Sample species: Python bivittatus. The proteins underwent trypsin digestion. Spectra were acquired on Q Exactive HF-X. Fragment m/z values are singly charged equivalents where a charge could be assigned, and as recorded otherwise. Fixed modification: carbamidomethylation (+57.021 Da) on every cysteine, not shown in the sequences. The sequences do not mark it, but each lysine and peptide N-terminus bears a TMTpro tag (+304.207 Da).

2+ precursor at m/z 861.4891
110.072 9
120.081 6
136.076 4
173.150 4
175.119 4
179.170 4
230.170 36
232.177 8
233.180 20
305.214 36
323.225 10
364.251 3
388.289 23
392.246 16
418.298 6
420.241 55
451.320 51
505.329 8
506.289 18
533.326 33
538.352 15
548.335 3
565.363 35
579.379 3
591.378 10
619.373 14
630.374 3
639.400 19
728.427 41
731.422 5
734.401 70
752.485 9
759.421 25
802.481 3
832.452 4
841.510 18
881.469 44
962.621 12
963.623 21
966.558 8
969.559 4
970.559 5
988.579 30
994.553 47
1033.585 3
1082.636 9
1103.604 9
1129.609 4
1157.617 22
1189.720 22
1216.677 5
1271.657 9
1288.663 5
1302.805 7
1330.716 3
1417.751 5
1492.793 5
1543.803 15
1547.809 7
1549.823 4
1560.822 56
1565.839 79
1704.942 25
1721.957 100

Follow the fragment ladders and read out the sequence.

At charge 2+, a precursor m/z of 861.4891 gives a neutral mass of 1720.964 Da.

y fragments, read from the C-terminus, starting with one water and one proton (19.018):
y1 451.320: +432.302 = K(+304.21)
y2 565.363: +114.043 = N
y3 728.427: +163.064 = Y
y4 841.510: +113.083 = L/I
y5 988.579: +147.069 = F
y6 1103.604: +115.025 = D
Whole peptide (MH+) minus the last y ion: 618.37 = a gap, not read here

b series (read from the N-terminus; start 1.007, a proton):
b1 392.246: +391.239 = S with the terminal +304.21
b2 506.289: +114.043 = N
b3 619.373: +113.084 = L/I
b4 734.401: +115.028 = D
b5 881.469: +147.068 = F
b6 994.553: +113.084 = L/I
b7 1157.617: +163.064 = Y
b8 1271.657: +114.040 = N
Beyond the last b ion, up to the whole peptide (MH+, less water): 432.30 = K(+304.21)

Matched peptide: SNLDFLYNK. Calculated mass: 1720.965 Da. Note that the steps do not separate L from I.

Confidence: confident, 99%
Assignments:
y(1)+ 451.320
y(2)+ 565.363
y(3)+ 728.427
y(4)+ 841.510
y(5)+ 988.579
y(6)+ 1103.604
b(1)+ 392.246
b(2)+ 506.289
b(3)+ 619.373
b(4)+ 734.401
b(5)+ 881.469
b(6)+ 994.553
b(7)+ 1157.617
b(8)+ 1271.657
y(2)-NH3+ 548.335
a(1)+ 364.251
a(3)+ 591.378
a(6)+ 966.558
immonium F 120.081
immonium Y 136.076
intact tag 305.214